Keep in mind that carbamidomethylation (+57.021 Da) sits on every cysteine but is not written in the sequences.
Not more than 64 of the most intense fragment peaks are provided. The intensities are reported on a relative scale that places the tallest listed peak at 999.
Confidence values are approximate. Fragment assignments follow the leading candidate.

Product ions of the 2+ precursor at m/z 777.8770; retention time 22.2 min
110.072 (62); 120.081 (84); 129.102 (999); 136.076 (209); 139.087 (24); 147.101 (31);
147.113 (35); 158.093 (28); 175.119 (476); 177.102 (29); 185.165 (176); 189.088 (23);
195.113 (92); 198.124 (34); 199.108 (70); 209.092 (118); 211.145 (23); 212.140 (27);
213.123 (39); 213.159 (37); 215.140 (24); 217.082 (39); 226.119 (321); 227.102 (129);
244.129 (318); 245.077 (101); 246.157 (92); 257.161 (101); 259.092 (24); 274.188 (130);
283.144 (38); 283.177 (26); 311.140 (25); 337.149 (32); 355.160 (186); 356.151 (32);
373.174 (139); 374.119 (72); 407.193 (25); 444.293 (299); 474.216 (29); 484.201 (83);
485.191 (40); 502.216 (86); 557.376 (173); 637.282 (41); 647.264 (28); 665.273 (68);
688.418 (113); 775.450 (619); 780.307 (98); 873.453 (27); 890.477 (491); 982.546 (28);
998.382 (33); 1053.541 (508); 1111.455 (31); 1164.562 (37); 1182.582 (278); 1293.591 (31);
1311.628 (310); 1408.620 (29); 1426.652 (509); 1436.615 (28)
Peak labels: 175.12 (y1 +R); 274.19 (y2 +V); 444.29 (y4 +GI); 557.38 (y5 +I); 688.42 (y6 +M); 775.45 (y7 +S); 890.48 (y8 +D); 1053.54 (y9 +Y); 1182.58 (y10 +E); 1311.63 (y11 +E); 1426.65 (y12 +D); 244.13 (b2 +KD); 373.17 (b3 +E); 502.22 (b4 +E); 665.27 (b5 +Y); 780.31 (b6 +D); 998.38 (b8 +SM); 1111.46 (b9 +I); 158.09 (y1-NH3); 257.16 (y2-NH3); 873.45 (y8-NH3); 1164.56 (y10-H2O); 226.12 (b2-H2O); 227.10 (b2-NH3); 355.16 (b3-H2O); 484.20 (b4-H2O); 485.19 (b4-NH3); 647.26 (b5-H2O); 474.22 (a4); 637.28 (a5); 185.17 (int. IV-CO); 213.16 (int. IV); 217.08 (int. DE-CO); 245.08 (int. DE); 259.09 (int. EE); 374.12 (int. DEE); 136.08 (Imm-Y)
Top candidate: KDEEYDSMIGIVR
Conf.: 0.98
Molecular formula: C66H107N17O24S
Precursor mass error: -0.1 ppm
Backbone bonds with an ion: 11 of 12
Residues the ladder does not order: G10-I11

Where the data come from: Digestion: trypsin. Spectrometer: Q Exactive.